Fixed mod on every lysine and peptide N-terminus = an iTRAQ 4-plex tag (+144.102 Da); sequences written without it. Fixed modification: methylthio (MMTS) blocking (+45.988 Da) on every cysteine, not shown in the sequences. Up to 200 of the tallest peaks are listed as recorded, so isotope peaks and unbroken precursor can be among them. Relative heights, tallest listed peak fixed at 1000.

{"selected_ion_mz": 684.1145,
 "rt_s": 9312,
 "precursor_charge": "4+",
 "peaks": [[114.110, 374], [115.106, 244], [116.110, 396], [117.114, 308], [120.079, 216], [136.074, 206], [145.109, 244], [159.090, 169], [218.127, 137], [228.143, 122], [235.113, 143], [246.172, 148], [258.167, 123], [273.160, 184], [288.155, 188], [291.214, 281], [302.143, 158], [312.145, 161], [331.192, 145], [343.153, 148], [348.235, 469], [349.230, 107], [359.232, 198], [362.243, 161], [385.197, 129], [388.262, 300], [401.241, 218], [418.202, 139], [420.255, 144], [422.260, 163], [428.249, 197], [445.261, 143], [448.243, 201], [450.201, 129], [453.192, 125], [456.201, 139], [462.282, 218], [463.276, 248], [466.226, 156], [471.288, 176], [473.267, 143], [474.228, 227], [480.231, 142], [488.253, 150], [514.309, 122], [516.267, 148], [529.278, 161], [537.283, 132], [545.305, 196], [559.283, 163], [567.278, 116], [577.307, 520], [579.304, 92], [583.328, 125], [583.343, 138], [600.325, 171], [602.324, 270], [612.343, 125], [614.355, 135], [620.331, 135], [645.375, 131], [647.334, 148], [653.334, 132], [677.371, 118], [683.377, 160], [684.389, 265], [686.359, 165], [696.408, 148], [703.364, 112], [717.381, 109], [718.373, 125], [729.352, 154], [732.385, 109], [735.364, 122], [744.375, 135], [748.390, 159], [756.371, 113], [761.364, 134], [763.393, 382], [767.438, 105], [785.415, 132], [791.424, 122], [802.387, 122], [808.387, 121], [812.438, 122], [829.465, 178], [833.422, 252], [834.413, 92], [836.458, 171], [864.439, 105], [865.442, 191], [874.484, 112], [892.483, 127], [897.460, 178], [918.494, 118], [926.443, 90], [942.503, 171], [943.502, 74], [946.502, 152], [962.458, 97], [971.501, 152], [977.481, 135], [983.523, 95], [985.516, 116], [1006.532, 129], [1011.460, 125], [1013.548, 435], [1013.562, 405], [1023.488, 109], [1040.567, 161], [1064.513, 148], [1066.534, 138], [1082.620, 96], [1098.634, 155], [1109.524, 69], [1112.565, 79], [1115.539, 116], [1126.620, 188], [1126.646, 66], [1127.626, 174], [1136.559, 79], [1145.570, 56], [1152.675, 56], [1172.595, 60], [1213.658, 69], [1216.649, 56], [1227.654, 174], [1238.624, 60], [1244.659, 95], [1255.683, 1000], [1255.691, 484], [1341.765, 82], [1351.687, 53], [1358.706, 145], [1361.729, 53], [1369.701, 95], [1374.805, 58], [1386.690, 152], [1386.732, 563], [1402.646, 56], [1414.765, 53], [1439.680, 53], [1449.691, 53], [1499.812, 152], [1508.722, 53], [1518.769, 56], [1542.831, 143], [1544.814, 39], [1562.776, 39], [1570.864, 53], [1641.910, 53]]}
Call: IADRIDANLEMLAVAETWDNGK
Confidence in the match: firm
Modified residues: only the fixed ones; Calculated mass: 2732.4047 Da; Precursor error: +8.8 ppm; Backbone bonds with an ion: 16 of 21; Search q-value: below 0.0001; Precursor neutral mass: 2732.429 Da
Peak labels:
291.214,y1
348.235,y2
462.282,y3
577.307,y4
763.393,y5
864.439,y6
1064.513,y8
1145.570,y19^2
802.387,y20^3
1238.624,y21^2
1013.548,b8
1126.620,b9
1255.683,b10
1386.732,b11
1499.812,b12
1570.864,b13
1136.559,b19^2
445.261,y3-NH3
583.328,b4-NH3
696.408,b5-NH3
1369.701,b11-NH3
1098.634,a9
159.090,immonium W
145.109,whole tag
114.110,reporter ion
115.106,reporter ion
116.110,reporter ion
117.114,reporter ion
1127.626,b9 13C

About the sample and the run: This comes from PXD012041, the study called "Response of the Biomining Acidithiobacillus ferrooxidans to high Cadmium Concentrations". The material is from Acidithiobacillus ferrooxidans ATCC 53993. Sample details: strain: ATCC 53993; material: cells; itraq mix: control (114), adapted to 100 mM CdSO4 (115), 60 min shock in 75 mM CdSO4 (116). Protein digestion was performed with trypsin. The spectra were recorded on TripleTOF 5600.